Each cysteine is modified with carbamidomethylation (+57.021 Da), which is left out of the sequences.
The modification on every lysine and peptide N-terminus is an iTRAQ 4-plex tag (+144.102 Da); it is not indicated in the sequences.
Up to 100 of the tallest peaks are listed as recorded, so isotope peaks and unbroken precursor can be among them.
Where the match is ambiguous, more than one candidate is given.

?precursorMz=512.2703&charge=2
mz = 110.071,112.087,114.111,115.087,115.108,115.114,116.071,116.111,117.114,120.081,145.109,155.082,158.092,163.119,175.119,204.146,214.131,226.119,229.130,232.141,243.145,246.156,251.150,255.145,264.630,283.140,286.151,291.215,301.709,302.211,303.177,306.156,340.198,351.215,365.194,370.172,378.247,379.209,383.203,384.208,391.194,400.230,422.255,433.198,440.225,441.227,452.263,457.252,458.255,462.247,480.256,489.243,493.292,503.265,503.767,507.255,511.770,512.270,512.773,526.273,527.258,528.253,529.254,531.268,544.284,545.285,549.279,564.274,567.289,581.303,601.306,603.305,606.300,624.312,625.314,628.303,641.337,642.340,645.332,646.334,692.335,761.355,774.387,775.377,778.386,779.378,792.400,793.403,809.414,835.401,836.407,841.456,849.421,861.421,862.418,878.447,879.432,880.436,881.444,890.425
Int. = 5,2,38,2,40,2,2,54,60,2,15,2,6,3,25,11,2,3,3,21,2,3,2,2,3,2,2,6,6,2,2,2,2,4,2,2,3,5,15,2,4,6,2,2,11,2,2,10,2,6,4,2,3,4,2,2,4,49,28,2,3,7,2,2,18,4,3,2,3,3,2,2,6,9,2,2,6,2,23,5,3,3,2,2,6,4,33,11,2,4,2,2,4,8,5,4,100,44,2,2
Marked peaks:
y1 +R	175.119
y2 +A	246.156
y3 +G	303.177
y4 +P	400.230
y5 +G	457.252
y5^2+	229.130
y6 +S	544.284
y7 +T	645.332
y8 +F	792.400
b1 +S	232.141
b2 +F	379.209
b3 +T	480.256
b4 +S	567.289
b5 +G	624.312
b7 +PG	778.386
b8 +A	849.421
y1-17	158.092
y3-17	286.151
y4-17	383.203
y5-17	440.225
y6-18	526.273
y6-17	527.258
y7-17	628.303
y8-18	774.387
y8-17	775.377
b3-18	462.247
b4-18	549.279
b5-18	606.300
a1	204.146
a2	351.215
a3	452.263
precursor-18^2+	503.265
precursor^2+	512.270
int(GP)	155.082
int(PGA)	226.119
int(GPGA)	283.140
imm(R-17)	112.087
imm(F)	120.081
cleaved tag	145.109
reporter	114.111
reporter	115.108
reporter	115.114
reporter	116.111
reporter	117.114
y4-17 iso1	384.208
y5-17 iso1	441.227
y5 iso1	458.255
precursor-18^2+ iso1	503.767
precursor^2+ iso1	512.773
y6 iso1	545.285
b5 iso1	625.314
y7 iso1	646.334
y8 iso1	793.403
Candidate peptides:
- SFTSGPGAR, 0.99
PTMs: only the fixed ones
Calculated monoisotopic mass: 1022.5267 Da
Intensity explained: 68%
Backbone bonds with an ion: 8 of 8
Protein: Keratin, type II cytoskeletal 8 (Krt8, P11679)
Protein positions: 24-32
Species: Mus musculus
Order not fixed by the main ion series: none

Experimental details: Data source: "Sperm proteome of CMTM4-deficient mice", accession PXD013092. Species: Mus musculus. Sample conditions: material: sperm; itraq mix: Cmtm4 knockout and wild type. Digestion: trypsin. MS instrument: Q Exactive.